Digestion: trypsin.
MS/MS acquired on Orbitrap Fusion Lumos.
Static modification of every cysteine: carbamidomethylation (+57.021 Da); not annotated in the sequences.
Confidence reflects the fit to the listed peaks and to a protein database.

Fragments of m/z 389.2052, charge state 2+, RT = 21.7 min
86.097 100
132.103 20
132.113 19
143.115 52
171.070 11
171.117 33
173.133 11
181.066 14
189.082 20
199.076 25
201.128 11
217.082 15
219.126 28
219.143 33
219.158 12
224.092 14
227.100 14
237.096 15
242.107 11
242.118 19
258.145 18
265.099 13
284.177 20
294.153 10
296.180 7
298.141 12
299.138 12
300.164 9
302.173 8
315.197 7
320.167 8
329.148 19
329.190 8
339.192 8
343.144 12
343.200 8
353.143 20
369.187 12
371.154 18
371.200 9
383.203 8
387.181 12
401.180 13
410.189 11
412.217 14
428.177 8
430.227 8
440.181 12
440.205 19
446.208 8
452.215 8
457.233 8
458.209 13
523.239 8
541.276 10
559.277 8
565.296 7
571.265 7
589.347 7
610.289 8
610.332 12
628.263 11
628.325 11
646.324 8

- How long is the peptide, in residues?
  8 residues in total.

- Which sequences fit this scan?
  - GLESATSL - 99%

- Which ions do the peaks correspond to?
  86.097 is imm. L/I, 132.103 is y1, 143.115 is a2, 171.117 is b2, 201.128 is y2-18, 219.126 is y2, 300.164 is b3, 302.173 is y3-18, 369.187 is b4-18, 387.181 is b4, 430.227 is a5, 440.205 is b5-18, 458.209 is b5, 541.276 is b6-18, 559.277 is b6, 646.324 is b7

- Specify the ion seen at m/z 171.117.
  The identity of the m/z 171.117 peak is b2: the first 2 residues (GL), charge 1+.

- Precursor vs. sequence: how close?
  From the calculated m/z, 389.2031, an error of +5.5 ppm follows.

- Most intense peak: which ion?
  Peak m/z 86.097 -> imm. L/I: the immonium ion of leucine or isoleucine.

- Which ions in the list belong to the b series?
  b2, b3, b4, b5, b6 and b7.